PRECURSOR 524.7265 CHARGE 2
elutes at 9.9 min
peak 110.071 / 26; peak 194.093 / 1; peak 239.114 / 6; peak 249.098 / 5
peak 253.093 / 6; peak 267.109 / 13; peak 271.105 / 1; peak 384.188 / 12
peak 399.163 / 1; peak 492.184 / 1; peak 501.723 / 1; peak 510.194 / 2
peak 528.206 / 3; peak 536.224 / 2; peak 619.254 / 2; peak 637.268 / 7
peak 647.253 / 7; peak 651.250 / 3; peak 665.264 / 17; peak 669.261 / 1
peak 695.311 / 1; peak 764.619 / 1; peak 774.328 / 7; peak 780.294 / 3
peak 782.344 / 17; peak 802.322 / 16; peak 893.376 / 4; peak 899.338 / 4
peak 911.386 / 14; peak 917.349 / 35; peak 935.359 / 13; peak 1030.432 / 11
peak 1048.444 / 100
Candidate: HESSSHHDL
Confidence: 99%
Calculated monoisotopic mass: 1047.4370 Da; Mass error: +1.4 ppm; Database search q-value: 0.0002; Taxon: Homo sapiens
Fragment assignments: 1048.444 precursor+, 917.349 b8+, 110.071 H immonium, 665.264 b6+, 782.344 y7+, 802.322 b7+, 911.386 y8+, 267.109 b2+, 384.188 y3+, 647.253 b6-H2O+, 774.328 a7+, 637.268 a6+, 253.093 int HD, 239.114 a2+, 249.098 b2-H2O+, 899.338 b8-H2O+, 893.376 y8-H2O+, 528.206 b5+, 510.194 b5-H2O+, 399.163 int SSSH, 695.311 y6+

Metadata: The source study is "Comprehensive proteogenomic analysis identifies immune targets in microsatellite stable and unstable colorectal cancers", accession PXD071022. Source species: Homo sapiens. Sample conditions: material: primary tumor tissue (large intestine); clinical group: colorectal adenocarcinoma; extract: HLA class I peptides (W6/32 immunoprecipitation). Keep in mind that nobody digested this sample with a protease before measuring it. Instrument | Orbitrap Ascend.